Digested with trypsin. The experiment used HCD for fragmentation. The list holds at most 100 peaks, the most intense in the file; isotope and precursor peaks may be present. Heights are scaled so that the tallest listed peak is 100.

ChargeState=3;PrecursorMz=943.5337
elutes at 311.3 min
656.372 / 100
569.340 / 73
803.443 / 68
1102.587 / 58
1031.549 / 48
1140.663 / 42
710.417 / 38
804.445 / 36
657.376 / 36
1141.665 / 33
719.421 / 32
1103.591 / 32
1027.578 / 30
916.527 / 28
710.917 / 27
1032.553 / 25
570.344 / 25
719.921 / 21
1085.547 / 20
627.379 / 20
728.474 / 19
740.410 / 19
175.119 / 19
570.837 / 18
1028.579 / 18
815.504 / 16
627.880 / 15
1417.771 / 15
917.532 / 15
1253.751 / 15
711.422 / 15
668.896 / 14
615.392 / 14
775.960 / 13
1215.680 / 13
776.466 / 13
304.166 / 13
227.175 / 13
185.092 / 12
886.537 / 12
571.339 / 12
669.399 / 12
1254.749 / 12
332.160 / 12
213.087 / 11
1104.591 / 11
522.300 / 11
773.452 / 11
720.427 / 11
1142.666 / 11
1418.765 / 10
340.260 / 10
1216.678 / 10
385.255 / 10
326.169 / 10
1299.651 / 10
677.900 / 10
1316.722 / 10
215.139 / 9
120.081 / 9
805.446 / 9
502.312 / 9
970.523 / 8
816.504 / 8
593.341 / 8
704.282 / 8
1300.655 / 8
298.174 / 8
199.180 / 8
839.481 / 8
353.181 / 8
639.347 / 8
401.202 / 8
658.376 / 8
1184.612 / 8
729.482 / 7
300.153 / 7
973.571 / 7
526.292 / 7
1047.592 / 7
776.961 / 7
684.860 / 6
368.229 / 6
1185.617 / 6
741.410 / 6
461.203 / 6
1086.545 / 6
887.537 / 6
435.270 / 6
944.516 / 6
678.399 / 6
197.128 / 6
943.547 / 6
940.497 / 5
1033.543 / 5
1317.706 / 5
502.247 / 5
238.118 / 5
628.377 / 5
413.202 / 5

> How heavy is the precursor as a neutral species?
M = (m/z − 1.00728) × 3 = 2827.579 Da.

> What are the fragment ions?
y1 +R = 175.119, y3 +PL = 385.255, y5 +PS = 569.340, y6 +S = 656.372, y7 +F = 803.443, y8 +L = 916.527, y9 +D = 1031.549, y10 +A = 1102.587, y11 +L = 1215.680, y12 +T = 1316.722, y13 +T = 1417.771, b4 = 353.181, b8 = 773.452, b9 +L = 886.537, b10 +S = 973.571, y3-NH3 = 368.229, y6-NH3 = 639.347, b3-H2O = 238.118, internal SP = 185.092, internal IT-H2O = 197.128, internal LI-CO = 199.180, internal PD = 213.087, internal IT = 215.139, internal LI = 227.175, internal LSP = 298.174, internal LAD = 300.153, internal PDL = 326.169, internal FSP = 332.160, internal LIL = 340.260, internal TLAD = 401.202, internal LSPD = 413.202, imm F = 120.081, y5 iso1 = 570.344, y6 iso1 = 657.376, y6 iso2 = 658.376, y7 iso1 = 804.445, y7 iso2 = 805.446, b9 iso1 = 887.537, y8 iso1 = 917.532, y9 iso1 = 1032.553, y10 iso1 = 1103.591, y10 iso2 = 1104.591, y11 iso1 = 1216.678, y13 iso1 = 1418.765

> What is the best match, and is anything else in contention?
1. ASPPPPLILSPDLITTLADLFSPSPLR, 0.99

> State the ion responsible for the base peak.
You are looking at y6 at m/z 656.372, which corresponds to the last 6 residues (SPSPLR), charge 1+.

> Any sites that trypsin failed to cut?
Missed cleavages: none.

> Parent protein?
Spermatogenesis-associated protein 31D1 (SPATA31D1, Q6ZQQ2), residues 192 to 218.